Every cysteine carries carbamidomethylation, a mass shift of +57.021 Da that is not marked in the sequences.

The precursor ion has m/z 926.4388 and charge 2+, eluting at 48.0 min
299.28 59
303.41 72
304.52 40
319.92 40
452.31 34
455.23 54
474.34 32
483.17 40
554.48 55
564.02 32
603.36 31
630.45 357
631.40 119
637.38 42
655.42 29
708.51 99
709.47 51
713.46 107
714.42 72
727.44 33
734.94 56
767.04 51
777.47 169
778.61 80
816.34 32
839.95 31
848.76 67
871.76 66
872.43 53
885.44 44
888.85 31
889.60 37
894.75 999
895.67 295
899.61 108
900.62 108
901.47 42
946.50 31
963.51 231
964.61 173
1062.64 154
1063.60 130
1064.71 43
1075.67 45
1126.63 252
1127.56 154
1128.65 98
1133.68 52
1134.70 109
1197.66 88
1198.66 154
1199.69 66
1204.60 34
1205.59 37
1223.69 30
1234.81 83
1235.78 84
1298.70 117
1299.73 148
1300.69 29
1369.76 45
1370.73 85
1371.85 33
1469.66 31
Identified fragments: 303.41 y2, 630.45 y5, 777.47 y6, 963.51 y7, 1126.63 y8, 564.02 y8++, 1197.66 y9, 1298.70 y10, 1369.76 y11, 767.04 y12++, 483.17 b4, 655.42 b6, 1075.67 b9, 946.50 y7-NH3, 637.38 b6-H2O, 708.51 b7-H2O, 872.43 b8-NH3, 1204.60 b10-H2O, 1205.59 b10-NH3, 455.23 a4, 631.40 y5 isotope, 709.47 b7-H2O isotope, 778.61 y6 isotope, 964.61 y7 isotope, 1127.56 y8 isotope
Rank 1: GVYYATAYWM[Oxidation]PTEKR - secure
Molecular formula: C86H122N20O24S
Mass error: -1.7 ppm
Matched intensity: 40%
Bonds covered: 9 of 14
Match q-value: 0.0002
Organism: Sus scrofa

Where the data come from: The sample was taken from Sus scrofa domesticus. Sample conditions: strain: Pietrain; material: epididymal spermatozoa; health: mature fertile; fraction: gel band 15; extract: SDS extraction, SDS-PAGE in-gel tryptic digest. Protease: trypsin. Instrument: LTQ Orbitrap Velos, CID. The fragment scans are low resolution (about ±0.5 m/z).